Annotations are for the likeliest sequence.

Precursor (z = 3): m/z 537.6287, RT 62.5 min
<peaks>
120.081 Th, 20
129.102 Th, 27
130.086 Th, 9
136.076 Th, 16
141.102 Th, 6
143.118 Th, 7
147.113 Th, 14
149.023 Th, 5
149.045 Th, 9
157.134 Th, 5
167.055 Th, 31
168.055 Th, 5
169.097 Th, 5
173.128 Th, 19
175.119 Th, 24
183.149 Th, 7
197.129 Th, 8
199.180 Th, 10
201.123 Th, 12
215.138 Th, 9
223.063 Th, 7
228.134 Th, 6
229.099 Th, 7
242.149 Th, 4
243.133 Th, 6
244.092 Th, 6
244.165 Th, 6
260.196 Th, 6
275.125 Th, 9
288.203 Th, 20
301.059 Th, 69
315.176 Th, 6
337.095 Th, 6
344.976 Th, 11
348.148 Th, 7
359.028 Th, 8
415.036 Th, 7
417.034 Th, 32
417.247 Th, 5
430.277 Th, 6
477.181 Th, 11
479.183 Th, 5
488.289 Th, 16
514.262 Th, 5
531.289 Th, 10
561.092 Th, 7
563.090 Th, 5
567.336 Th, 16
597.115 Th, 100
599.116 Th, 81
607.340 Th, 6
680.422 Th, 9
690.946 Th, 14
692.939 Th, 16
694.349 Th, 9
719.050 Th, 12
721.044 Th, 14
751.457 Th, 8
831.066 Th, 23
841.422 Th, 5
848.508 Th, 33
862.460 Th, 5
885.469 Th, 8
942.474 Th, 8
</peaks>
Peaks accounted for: 147.113 y1, 260.196 y2, 488.289 y4, 885.469 y7, 129.102 y1-H2O, 130.086 y1-NH3, 120.081 b2-H2O(2+), 136.076 imm. Y
Candidates:
* KQLELNPYHPMIK (probable)
PTMs: none
Chemical formula: C74H119N19O19S
Theoretical neutral mass: 1609.8650 Da
Matched intensity: 13%
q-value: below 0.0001
Precursor neutral mass: 1609.864 Da
Residues the ladder does not order: K1-N6, P7-H9, P10-M11

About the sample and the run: Taxonomy: Schistosoma mansoni. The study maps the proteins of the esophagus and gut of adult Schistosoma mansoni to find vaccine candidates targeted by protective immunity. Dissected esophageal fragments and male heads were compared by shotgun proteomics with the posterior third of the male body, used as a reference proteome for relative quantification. Experimental condition: material: male head; time: adult, 45 days after mouse infection; sex: male. Enzymatic digestion was performed using trypsin.